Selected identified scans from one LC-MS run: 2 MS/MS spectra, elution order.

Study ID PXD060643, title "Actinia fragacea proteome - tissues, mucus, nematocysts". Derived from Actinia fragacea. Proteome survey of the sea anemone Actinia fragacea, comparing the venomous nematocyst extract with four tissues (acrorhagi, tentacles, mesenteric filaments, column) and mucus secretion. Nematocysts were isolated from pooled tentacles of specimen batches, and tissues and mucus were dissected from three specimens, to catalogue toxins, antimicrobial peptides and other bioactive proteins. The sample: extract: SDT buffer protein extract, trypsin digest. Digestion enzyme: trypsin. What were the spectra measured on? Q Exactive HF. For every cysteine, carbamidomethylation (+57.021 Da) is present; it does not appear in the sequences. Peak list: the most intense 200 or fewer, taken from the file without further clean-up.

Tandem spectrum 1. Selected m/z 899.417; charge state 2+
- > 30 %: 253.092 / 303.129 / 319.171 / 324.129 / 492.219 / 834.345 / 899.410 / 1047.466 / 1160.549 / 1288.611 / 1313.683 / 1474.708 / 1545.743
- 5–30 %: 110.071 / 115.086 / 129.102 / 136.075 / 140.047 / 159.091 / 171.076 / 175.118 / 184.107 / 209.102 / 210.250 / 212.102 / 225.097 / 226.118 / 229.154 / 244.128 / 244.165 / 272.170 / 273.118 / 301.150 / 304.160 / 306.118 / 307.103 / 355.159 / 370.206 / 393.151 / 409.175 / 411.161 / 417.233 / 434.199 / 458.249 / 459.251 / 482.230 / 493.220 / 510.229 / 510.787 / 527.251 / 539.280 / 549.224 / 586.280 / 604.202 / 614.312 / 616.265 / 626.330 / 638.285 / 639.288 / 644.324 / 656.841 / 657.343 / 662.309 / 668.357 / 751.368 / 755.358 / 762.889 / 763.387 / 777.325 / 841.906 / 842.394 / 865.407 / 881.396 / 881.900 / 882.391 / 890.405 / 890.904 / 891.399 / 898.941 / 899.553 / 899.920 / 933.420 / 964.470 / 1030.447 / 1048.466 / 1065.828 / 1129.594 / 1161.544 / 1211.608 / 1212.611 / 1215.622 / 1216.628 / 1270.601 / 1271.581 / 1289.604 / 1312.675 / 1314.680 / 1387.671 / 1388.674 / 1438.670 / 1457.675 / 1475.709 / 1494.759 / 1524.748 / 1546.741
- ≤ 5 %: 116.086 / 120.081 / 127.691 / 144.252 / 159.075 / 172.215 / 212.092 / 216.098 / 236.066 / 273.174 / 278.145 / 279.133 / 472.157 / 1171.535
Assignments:
  110.07 imm. H
  159.08 int. AS
  175.12 y1
  209.10 int. HA
  225.10 a2
  253.09 b2
  306.12 b3-H2O
  319.17 y3
  324.13 b3
  393.15 b4-H2O
  411.16 b4
  434.20 y4
  492.22 b5-H2O
  493.22 b5-H2O 13C
  510.23 b5
  549.22 y5
  638.29 b6
  639.29 b6 13C
  662.31 y6
  751.37 b7
  841.91 y16(2+)
  865.41 b8
  890.41 p-H2O(2+)
  890.90 p-H2O(2+) 13C
  891.40 p-H2O(2+) 13C2
  933.42 y9
  1030.45 y10-NH3
  1047.47 y10
  1048.47 y10 13C
  1160.55 y11
  1161.54 y11 13C
  1270.60 y12-H2O
  1271.58 y12-NH3
  1288.61 y12
  1289.60 y12 13C
  1387.67 y13
  1388.67 y13 13C
  1457.68 y14-NH3
  1474.71 y14
  1475.71 y14 13C
  1545.74 y15
  1546.74 y15 13C
Shortlist:
* DHASVQLNVGDIDDSGR, probability 99%
Explained intensity: 54% | Residues the ladder does not order: V9-D11, S15-G16

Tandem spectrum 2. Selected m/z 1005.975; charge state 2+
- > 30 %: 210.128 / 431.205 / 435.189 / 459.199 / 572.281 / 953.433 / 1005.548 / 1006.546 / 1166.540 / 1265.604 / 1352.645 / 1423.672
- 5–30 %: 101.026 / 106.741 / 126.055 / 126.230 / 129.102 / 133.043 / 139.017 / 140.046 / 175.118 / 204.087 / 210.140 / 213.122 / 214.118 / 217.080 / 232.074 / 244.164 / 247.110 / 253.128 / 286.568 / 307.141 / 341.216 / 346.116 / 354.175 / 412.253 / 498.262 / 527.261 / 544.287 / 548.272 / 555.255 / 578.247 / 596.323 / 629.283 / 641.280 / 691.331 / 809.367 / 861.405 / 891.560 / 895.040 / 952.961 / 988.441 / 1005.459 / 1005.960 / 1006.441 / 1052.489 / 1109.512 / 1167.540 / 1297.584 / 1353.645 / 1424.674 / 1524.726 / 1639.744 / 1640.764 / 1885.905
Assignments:
  175.12 y1
  214.12 int. GGV
  217.08 int. DT
  354.18 b5-H2O
  555.26 y10(2+)
  578.25 y5
  641.28 b8-H2O
  691.33 y6
  861.41 y17-NH3(2+)
  953.43 y8
  1005.96 p(2+)
  1052.49 y9
  1109.51 y10
  1166.54 y11
  1167.54 y11 13C
  1265.60 y12
  1352.65 y13
  1353.65 y13 13C
  1423.67 y14
  1424.67 y14 13C
  1524.73 y15
  1639.74 y16
Shortlist:
* GTGGVDTASVGGVFDISNSDR, probability 99%
Explained intensity: 41% | Residues the ladder does not order: G1-V5, F14-D15, S17-D20